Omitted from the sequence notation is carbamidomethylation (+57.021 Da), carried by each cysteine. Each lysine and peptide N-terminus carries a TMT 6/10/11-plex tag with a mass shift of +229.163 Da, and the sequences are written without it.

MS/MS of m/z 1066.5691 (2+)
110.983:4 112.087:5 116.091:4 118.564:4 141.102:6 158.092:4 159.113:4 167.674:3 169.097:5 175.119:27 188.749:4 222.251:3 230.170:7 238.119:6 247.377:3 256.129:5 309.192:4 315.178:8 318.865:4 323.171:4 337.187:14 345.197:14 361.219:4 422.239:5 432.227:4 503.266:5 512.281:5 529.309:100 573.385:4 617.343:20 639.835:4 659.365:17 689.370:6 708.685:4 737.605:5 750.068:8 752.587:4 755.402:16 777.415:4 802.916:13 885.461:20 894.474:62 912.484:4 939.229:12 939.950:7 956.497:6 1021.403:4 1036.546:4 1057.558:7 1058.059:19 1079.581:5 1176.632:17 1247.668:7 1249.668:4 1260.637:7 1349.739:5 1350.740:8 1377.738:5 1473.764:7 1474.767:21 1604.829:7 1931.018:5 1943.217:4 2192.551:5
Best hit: N[Deamidated]SARPEAPGPAVPEPASVR [0.99]
Molecular formula: C89[13C]4H151N26[15N]O30 | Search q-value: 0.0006 | Measured neutral mass: 2131.124 Da | Stretches of unproven order: P5-E6, G9-A11, P15-A16, S17-V18
Fragment assignments: [(112.087, "immonium R-NH3"), (141.102, "AP-CO internal"), (158.092, "y1-NH3"), (169.097, "AP internal"), (175.119, "y1"), (230.170, "whole tag"), (238.119, "PAS-H2O internal"), (256.129, "PAS internal"), (315.178, "SAR internal"), (323.171, "APGP internal"), (345.197, "b1"), (361.219, "y3"), (422.239, "PGPAV internal"), (432.227, "b2"), (503.266, "b3"), (512.281, "y5-NH3"), (529.309, "y5"), (639.835, "b11²⁺"), (659.365, "b4"), (689.370, "b12²⁺"), (755.402, "y7"), (885.461, "b6"), (894.474, "y18²⁺"), (956.497, "b7"), (1057.558, "precursor-H2O²⁺"), (1058.059, "precursor-NH3²⁺"), (1079.581, "y11"), (1176.632, "y12"), (1247.668, "y13"), (1260.637, "b11-H2O"), (1349.739, "a12"), (1350.740, "a12 13C"), (1377.738, "b12"), (1473.764, "y15"), (1474.767, "b13")]

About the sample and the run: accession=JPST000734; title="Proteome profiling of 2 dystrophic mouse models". Sample: Mus musculus. Sample conditions: strain: C57BL/6 background; material: tibialis anterior muscle; health: mixed: healthy and Duchenne muscular dystrophy models; multiplexed genotypes: wild type, mdx, mdx52 (3 mice each); fraction: IEF fraction 55. Enzymatic digestion was performed using trypsin. Instrument: Q Exactive; fragmentation: HCD.